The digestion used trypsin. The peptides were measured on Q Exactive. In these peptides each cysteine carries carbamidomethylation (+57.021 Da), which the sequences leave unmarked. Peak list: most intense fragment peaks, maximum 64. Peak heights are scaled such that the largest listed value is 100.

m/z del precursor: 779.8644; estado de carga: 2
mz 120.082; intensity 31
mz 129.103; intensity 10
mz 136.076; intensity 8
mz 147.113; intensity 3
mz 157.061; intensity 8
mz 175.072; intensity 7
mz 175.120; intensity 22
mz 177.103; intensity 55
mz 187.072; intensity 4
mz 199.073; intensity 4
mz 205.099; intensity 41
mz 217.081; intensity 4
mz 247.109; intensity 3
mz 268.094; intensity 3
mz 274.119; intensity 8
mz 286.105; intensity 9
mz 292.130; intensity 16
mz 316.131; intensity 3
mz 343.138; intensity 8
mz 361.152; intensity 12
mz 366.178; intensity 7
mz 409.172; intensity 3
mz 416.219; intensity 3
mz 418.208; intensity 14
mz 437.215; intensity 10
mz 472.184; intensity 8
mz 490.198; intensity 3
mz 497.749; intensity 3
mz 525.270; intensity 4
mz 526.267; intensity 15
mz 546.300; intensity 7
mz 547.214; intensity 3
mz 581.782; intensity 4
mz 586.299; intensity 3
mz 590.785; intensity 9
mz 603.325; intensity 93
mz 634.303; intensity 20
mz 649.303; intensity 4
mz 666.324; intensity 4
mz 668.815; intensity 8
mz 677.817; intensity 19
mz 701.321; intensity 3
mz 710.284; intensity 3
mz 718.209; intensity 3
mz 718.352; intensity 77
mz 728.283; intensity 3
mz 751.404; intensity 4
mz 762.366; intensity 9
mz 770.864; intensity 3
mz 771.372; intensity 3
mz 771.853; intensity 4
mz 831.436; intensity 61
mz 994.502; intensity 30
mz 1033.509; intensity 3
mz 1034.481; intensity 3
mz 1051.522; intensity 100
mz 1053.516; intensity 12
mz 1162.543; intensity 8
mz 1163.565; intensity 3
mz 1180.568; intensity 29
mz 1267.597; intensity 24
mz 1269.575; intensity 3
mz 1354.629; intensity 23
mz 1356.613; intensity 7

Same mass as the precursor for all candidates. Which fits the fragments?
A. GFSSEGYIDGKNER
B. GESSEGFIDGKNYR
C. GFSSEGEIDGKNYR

GFSSEGYIDGKNER (A). Number of matched b and y ions: 20 for A, 2 for B and 13 for C.

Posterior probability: 99%
What each peak is:
  175.120 y1
  418.208 y3
  546.300 y4
  603.325 y5
  718.352 y6
  831.436 y7
  416.219 y7^2+
  994.502 y8
  497.749 y8^2+
  1051.522 y9
  526.267 y9^2+
  1180.568 y10
  590.785 y10^2+
  1267.597 y11
  634.303 y11^2+
  1354.629 y12
  677.817 y12^2+
  205.099 b2
  292.130 b3
  728.283 b7
  586.299 y5-NH3
  701.321 y6-NH3
  1033.509 y9-H2O
  1034.481 y9-NH3
  1162.543 y10-H2O
  581.782 y10-H2O^2+
  668.815 y12-H2O^2+
  274.119 b3-H2O
  361.152 b4-H2O
  490.198 b5-H2O
  547.214 b6-H2O
  710.284 b7-H2O
  177.103 a2
  770.864 precursor-H2O^2+
  157.061 SS-H2O internal
  175.072 SS internal
  187.072 EG internal
  199.073 SE-H2O internal
  217.081 SE internal
  120.082 imm F
  136.076 imm Y
  771.372 precursor-H2O^2+ isotope